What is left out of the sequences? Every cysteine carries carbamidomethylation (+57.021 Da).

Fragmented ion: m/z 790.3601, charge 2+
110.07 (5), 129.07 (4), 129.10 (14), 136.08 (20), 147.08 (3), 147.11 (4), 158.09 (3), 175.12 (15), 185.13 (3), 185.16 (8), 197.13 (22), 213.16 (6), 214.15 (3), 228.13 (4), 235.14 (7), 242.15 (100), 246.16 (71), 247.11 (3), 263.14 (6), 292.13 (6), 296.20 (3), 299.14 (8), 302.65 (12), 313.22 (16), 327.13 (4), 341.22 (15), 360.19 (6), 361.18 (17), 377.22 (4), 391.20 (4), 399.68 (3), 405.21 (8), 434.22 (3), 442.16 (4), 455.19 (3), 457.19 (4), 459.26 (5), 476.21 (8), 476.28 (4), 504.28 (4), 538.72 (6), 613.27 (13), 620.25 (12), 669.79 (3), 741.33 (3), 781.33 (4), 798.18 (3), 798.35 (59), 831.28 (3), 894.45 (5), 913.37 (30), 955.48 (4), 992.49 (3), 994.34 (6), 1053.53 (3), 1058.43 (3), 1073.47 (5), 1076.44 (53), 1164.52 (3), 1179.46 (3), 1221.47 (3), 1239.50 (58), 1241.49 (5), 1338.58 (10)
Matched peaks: {"y1 +R": 175.12, "y2 +A": 246.16, "y3 +D": 361.18, "y4 +D": 476.21, "y5 +H": 613.27, "y6 +Q": 741.33, "y7 +G": 798.35, "y7^2+": 399.68, "y8 +D": 913.37, "y8^2+": 457.19, "y9 +Y": 1076.44, "y9^2+": 538.72, "y10 +Y": 1239.50, "y10^2+": 620.25, "y11 +V": 1338.58, "y11^2+": 669.79, "b2 +GA": 129.07, "b3 +L": 242.15, "b4 +V": 341.22, "b5 +Y": 504.28, "y1-NH3": 158.09, "y7-NH3": 781.33, "y9-H2O": 1058.43, "a3": 214.15, "a4": 313.22, "a5": 476.28, "int. AL": 185.13, "int. LV-CO": 185.16, "int. LV": 213.16, "int. VY-CO": 235.14, "int. VY": 263.14, "int. YY-CO": 299.14, "int. YY": 327.13, "int. YYD": 442.16, "Imm-H": 110.07, "Imm-Y": 136.08}
Peptide: GALVYYDGQHDDAR
Chance of being right: 99%
Elemental formula: C68H98N20O24
Calculated mass: 1578.7063 Da
Error: -0.4 ppm
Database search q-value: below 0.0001
Protein match: Glycerol-3-phosphate dehydrogenase (EmuJ_000964600, A0A068YAX8)
Protein's organism: Echinococcus multilocularis

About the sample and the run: The biological material was derived from Echinococcus multilocularis. Enzyme: trypsin. Fragmentation: HCD.